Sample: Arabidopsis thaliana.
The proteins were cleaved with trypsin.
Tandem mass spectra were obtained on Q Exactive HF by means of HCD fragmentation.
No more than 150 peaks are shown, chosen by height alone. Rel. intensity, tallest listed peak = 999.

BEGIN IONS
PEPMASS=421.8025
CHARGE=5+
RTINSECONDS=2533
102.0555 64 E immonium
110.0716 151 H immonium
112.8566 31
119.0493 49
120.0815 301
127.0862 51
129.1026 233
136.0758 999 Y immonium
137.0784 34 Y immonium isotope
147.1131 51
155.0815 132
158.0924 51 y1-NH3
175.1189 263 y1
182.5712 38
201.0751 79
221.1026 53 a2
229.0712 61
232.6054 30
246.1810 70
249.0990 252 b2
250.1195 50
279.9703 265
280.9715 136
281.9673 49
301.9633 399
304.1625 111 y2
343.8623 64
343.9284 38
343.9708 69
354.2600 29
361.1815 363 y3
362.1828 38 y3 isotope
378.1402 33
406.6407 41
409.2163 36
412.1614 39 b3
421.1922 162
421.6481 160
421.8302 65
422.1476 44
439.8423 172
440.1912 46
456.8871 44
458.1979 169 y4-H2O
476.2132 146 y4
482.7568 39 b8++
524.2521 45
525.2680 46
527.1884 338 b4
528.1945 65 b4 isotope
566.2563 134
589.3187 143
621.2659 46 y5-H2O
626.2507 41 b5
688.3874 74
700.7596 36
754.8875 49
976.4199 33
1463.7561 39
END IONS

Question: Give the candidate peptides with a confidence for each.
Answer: [-17.0265]-QHYDVKPIHHEVYDGER
Est. probability: 0.99

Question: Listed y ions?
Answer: y1, y2, y3 and y4.

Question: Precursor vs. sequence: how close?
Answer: A theoretical m/z of 421.8025 puts the error at -0.1 ppm.

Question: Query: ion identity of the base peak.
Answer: The signal at m/z 136.0758 corresponds to Y immonium, namely the immonium ion of tyrosine.